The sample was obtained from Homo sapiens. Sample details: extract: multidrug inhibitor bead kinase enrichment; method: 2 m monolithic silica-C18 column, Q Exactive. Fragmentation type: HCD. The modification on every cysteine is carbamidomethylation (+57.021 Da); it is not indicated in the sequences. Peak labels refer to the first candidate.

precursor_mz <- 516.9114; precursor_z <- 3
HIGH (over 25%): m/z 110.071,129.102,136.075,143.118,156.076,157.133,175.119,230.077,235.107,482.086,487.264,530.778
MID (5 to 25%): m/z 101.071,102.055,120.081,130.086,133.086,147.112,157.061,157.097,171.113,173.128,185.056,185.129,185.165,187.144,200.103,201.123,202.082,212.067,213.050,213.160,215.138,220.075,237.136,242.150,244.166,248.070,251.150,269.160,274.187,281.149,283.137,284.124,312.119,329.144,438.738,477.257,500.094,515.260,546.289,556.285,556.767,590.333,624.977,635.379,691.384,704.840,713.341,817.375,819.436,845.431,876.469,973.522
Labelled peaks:
230.077  b(2)
487.264  y(10)^2
156.076  y(1)
110.071  immonium H
530.778  y(11)^2
973.522  y(10)
477.257  y(4)
329.144  b(3)
212.067  b(2)-H2O
251.150  y(2)-H2O
876.469  y(9)
202.082  a(2)
213.050  b(2)-NH3
283.137  internal PGGA
269.160  y(2)
438.738  y(9)^2
819.436  y(8)
691.384  y(6)
590.333  y(5)
312.119  b(3)-NH3
Best match: DNVCSPGGATIHALH
Estimated confidence: confident
Mods: only the fixed ones; Chemical formula: C64H101N21O22S; Calculated mass: 1547.7151 Da; Precursor mass error: -1.7 ppm; Cleavages seen: 11 of 14; Measured neutral mass: 1547.712 Da